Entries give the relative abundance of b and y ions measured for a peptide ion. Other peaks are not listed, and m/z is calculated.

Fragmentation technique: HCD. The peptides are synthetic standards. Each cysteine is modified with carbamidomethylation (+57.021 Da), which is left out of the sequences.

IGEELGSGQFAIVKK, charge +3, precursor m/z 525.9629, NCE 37
[147.1128, 53] = y1, [171.1128, 61] = b2, [275.2078, 90] = y2, [300.1554, 28] = b3, [374.2762, 68] = y3, [429.1980, 35] = b4, [445.7766, 9] = y8^2, [487.3603, 48] = y4, [489.2926, 14] = y9^2, [517.8033, 27] = y10^2
[542.2820, 6] = b5, [558.3973, 59] = y5, [574.3453, 25] = y11^2, [599.3035, 9] = b6, [638.8666, 9] = y12^2, [686.3356, 5] = b7, [703.3879, 7] = y13^2, [705.4658, 57] = y6, [715.3879, 4] = b14^2, [731.8986, 10] = y14^2
[833.5244, 12] = y7, [871.4156, 4] = b9, [890.5458, 32] = y8, [977.5778, 23] = y9, [1034.5994, 100] = y10, [1147.6833, 18] = y11, [1276.7260, 3] = y12

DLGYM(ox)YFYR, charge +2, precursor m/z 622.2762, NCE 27
[175.1190, 10] = y1, [229.1183, 32] = b2, [286.1397, 21] = b3, [338.1823, 15] = y2, [398.1783, 13] = y5^2, [449.2031, 5] = b4, [479.7100, 12] = y6^2, [485.2507, 16] = y3, [508.2207, 11] = y7^2, [564.7628, 8] = y8^2
[596.2385, 3] = b5, [648.3140, 44] = y4, [759.3018, 1] = b6, [795.3494, 55] = y5, [906.3702, 1] = b7, [958.4128, 16] = y6, [1015.4342, 100] = y7, [1128.5183, 2] = y8

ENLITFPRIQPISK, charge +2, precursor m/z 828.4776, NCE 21
[147.1128, 20] = y1, [234.1448, 81] = y2, [244.0928, 32] = b2, [357.1768, 88] = b3, [444.2816, 99] = y4, [470.2609, 41] = b4, [571.3086, 17] = b5, [572.3402, 8] = y5, [593.8508, 21] = y10^2, [606.8404, 9] = b10^2
[650.3928, 27] = y11^2, [655.3668, 21] = b11^2, [706.9348, 31] = y12^2, [711.9088, 11] = b12^2, [718.3770, 18] = b6, [755.4248, 17] = b13^2, [763.9563, 36] = y13^2, [938.5782, 75] = y8, [1084.6150, 14] = b9, [1085.6466, 46] = y9
[1186.6942, 100] = y10, [1212.6736, 85] = b10, [1299.7783, 24] = y11, [1422.8103, 48] = b12, [1509.8424, 18] = b13

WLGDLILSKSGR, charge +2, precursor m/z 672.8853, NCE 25
[175.1190, 1] = y1, [232.1404, 2] = y2, [300.1707, 38] = b2, [319.1725, 12] = y3, [357.1921, 3] = b3, [437.2794, 2] = y8^2, [447.2674, 11] = y4, [472.2191, 19] = b4, [494.7929, 2] = y9^2, [523.3036, 76] = y10^2
[534.2994, 30] = y5, [557.3188, 8] = b10^2, [579.8457, 27] = y11^2, [585.3031, 16] = b5, [647.3835, 57] = y6, [698.3872, 18] = b6, [760.4676, 33] = y7, [811.4713, 9] = b7, [873.5516, 23] = y8, [988.5786, 6] = y9
[1045.6000, 100] = y10, [1158.6841, 9] = y11, [1170.6517, 2] = b11

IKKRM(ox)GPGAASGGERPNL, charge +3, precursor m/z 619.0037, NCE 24
[242.1863, 20] = b2, [414.2496, 8] = b7^2, [478.2789, 43] = b9^2, [513.7975, 88] = b10^2, [557.3135, 46] = b11^2, [614.3350, 27] = b13^2, [685.3628, 17] = y6, [742.3842, 54] = y7, [743.3650, 31] = y15^2, [807.4125, 100] = y16^2
[829.4163, 64] = y8, [871.4600, 11] = y17^2, [900.4534, 28] = y9

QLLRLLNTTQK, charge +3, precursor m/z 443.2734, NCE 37
[147.1128, 100] = y1, [242.1499, 9] = b2, [275.1714, 44] = y2, [376.2191, 62] = y3, [477.2667, 48] = y4, [511.3351, 9] = b4, [527.3244, 3] = b9^2, [543.8351, 25] = y9^2, [591.3097, 55] = y5, [600.3771, 7] = y10^2
[624.4191, 8] = b5, [704.3937, 9] = y6, [737.5032, 14] = b6, [817.4778, 10] = y7, [851.5461, 2] = b7, [973.5789, 3] = y8

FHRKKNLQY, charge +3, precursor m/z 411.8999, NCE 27
[182.0812, 77] = y1, [285.1346, 14] = b2, [397.2320, 17] = y6^2, [462.7800, 37] = b7^2, [526.8093, 100] = b8^2, [543.8120, 20] = y8^2, [569.3307, 6] = b4

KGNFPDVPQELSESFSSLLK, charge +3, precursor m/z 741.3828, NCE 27
[147.1128, 6] = y1, [260.1969, 6] = y2, [300.1666, 2] = b3, [373.2809, 2] = y3, [428.2216, 3] = b8^2, [447.2350, 11] = b4, [460.3130, 7] = y4, [492.2509, 9] = b9^2, [499.2637, 2] = y9^2, [547.3450, 10] = y5
[555.8057, 2] = y10^2, [556.7722, 28] = b10^2, [613.3142, 8] = b11^2, [656.8303, 6] = b12^2, [659.3148, 10] = b6, [694.4134, 15] = y6, [721.3515, 1] = b13^2, [732.8827, 32] = y13^2, [758.3832, 100] = b7, [764.8676, 2] = b14^2
[781.4454, 35] = y7, [855.4359, 3] = b8, [888.4567, 3] = y16^2, [910.4880, 29] = y8, [961.9909, 2] = y17^2, [983.4945, 15] = b9, [997.5201, 76] = y9, [1110.6041, 20] = y10, [1112.5371, 38] = b10, [1225.6212, 6] = b11
[1239.6467, 14] = y11, [1312.6532, 2] = b12, [1367.7053, 3] = y12, [1464.7581, 2] = y13

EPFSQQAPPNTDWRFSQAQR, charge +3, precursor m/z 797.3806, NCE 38
[175.1190, 22] = y1, [227.1026, 6] = b2, [303.1775, 2] = y2, [374.2146, 2] = y3, [502.2732, 2] = y4, [539.7807, 77] = y8^2, [589.3052, 7] = y5, [597.2941, 7] = y9^2, [704.8395, 2] = y11^2, [717.3203, 1] = b6
[736.3737, 10] = y6, [753.3658, 25] = y12^2, [801.8922, 100] = y13^2, [837.4108, 36] = y14^2, [901.4183, 15] = b15^2, [901.4401, 15] = y15^2, [965.4694, 7] = y16^2, [1008.9636, 15] = b17^2, [1008.9854, 15] = y17^2, [1078.5541, 13] = y8
[1082.5195, 5] = y18^2

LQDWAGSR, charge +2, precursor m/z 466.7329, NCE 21
[175.1190, 4] = y1, [242.1499, 44] = b2, [262.1510, 4] = y2, [319.1725, 16] = y3, [357.1768, 18] = b3, [390.2096, 15] = y4, [410.1908, 14] = y7^2, [576.2889, 16] = y5, [691.3158, 100] = y6, [819.3744, 13] = y7

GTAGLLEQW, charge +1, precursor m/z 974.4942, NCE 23
[205.0972, 6] = y1, [333.1557, 15] = y2, [400.2191, 11] = b5, [462.1983, 11] = y3, [513.3031, 29] = b6, [575.2824, 18] = y4, [642.3457, 44] = b7, [745.3879, 10] = y6, [770.4043, 100] = b8, [816.4250, 12] = y7